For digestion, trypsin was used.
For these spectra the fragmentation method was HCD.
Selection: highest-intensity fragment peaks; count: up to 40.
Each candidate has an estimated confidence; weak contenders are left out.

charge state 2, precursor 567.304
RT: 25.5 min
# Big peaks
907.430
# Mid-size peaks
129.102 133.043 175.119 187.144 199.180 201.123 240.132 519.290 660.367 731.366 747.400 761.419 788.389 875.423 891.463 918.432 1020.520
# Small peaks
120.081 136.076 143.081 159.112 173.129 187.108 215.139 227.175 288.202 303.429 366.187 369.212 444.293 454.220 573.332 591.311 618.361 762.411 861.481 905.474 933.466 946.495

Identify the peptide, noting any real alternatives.
ILC[+57.0215]SSEGVLR (99%)

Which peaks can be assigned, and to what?
133.043  imm(C(cam))
175.119  y1
199.180  a2
227.175  b2
288.202  y2
444.293  y4
454.220  y8²⁺
573.332  y5
660.367  y6
747.400  y7
907.430  y8
1020.520  y9